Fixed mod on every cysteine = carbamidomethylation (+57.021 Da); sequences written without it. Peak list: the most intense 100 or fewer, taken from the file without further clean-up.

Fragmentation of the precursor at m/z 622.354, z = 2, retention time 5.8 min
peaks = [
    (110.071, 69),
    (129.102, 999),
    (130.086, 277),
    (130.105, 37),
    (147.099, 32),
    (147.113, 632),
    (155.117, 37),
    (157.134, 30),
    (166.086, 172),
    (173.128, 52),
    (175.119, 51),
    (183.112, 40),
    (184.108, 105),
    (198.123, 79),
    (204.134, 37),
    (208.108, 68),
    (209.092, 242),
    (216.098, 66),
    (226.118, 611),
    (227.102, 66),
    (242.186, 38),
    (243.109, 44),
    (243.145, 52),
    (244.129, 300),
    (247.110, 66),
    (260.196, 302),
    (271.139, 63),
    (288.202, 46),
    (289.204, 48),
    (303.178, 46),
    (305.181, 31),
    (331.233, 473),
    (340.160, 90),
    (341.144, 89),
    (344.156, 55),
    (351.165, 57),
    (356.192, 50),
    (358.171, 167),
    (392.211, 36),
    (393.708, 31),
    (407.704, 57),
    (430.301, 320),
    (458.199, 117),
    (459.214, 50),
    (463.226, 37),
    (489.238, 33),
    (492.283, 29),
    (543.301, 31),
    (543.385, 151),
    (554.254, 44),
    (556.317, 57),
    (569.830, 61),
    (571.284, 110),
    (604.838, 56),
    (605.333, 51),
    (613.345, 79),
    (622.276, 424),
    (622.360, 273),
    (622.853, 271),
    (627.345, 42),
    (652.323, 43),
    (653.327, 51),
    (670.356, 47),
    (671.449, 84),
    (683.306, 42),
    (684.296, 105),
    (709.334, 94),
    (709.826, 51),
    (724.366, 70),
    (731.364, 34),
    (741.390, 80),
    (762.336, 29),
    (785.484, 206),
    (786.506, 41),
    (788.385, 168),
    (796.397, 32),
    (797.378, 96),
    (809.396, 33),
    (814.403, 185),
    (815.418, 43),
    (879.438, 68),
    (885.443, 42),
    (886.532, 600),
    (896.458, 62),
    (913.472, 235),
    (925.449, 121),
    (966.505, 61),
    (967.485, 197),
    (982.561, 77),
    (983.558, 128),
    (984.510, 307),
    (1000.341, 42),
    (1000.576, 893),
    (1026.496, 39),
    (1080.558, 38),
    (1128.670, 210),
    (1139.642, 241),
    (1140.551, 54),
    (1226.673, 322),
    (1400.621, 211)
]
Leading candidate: DKNTNQIVAIK - 99%
Elemental formula: C53H94N16O18; Intensity explained: 64%; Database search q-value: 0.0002; Residues whose order the peaks leave open: none
Peak labels: 129.102 [y(1)-H2O], 130.086 [y(1)-NH3], 130.105 [y(1)-H2O M+1], 147.113 [y(1)], 216.098 [internal NT], 226.118 [b(2)-H2O], 227.102 [b(2)-NH3], 242.186 [y(2)-H2O], 243.109 [internal NQ], 243.145 [internal KN], 244.129 [b(2)], 260.196 [y(2)], 331.233 [y(3)], 340.160 [b(3)-H2O], 341.144 [b(3)-NH3], 344.156 [internal TNQ], 351.165 [b(6)++], 356.192 [internal NQI], 358.171 [b(3)], 407.704 [b(7)++], 430.301 [y(4)], 458.199 [internal NTNQ], 459.214 [b(4)], 492.283 [y(9)-NH3++], 543.385 [y(5)], 613.345 [p-H2O++], 671.449 [y(6)], 683.306 [b(6)-H2O], 684.296 [b(6)-NH3], 785.484 [y(7)], 796.397 [b(7)-H2O], 797.378 [b(7)-NH3], 814.403 [b(7)], 886.532 [y(8)], 913.472 [b(8)], 966.505 [b(9)-H2O], 967.485 [b(9)-NH3], 982.561 [y(9)-H2O], 983.558 [y(9)-NH3], 984.510 [b(9)], 1000.576 [y(9)], 1080.558 [b(10)-NH3], 1128.670 [y(10)]

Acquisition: Conditions of this sample: material: cells. Enzyme used for proteolysis: trypsin. Acquired on Orbitrap Fusion Lumos.